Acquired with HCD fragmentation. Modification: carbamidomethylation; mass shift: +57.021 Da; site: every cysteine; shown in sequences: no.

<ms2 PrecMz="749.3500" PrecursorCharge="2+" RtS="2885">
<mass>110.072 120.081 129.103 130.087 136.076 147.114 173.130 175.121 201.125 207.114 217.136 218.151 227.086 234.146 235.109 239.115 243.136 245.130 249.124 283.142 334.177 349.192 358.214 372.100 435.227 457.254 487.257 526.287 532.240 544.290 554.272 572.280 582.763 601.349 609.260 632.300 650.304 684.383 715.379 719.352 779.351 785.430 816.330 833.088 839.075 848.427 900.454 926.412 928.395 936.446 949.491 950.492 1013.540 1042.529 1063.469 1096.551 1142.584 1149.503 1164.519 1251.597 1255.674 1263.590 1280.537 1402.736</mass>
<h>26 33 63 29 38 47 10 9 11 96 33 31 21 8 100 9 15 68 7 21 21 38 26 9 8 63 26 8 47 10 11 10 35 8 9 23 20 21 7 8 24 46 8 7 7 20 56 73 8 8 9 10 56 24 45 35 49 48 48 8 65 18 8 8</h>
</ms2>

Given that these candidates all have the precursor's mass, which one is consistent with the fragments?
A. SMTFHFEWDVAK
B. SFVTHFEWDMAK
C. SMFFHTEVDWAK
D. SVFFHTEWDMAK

Choice B (SFVTHFEWDMAK). b and y ions matched: 3 for A, 19 for B, 4 for C and 11 for D.

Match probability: 99%
Peak annotations:
147.114 → y1
218.151 → y2
349.192 → y3
650.304 → y5
779.351 → y6
926.412 → y7
1063.469 → y8
532.240 → y8(2+)
1164.519 → y9
582.763 → y9(2+)
1263.590 → y10
632.300 → y10(2+)
235.109 → b2
334.177 → b3
435.227 → b4
572.280 → b5
719.352 → b6
1149.503 → b9
1280.537 → b10
129.103 → y1-18
130.087 → y1-17
201.125 → y2-17
554.272 → b5-18
207.114 → a2
544.290 → a5
239.115 → internal TH
110.072 → immonium H
120.081 → immonium F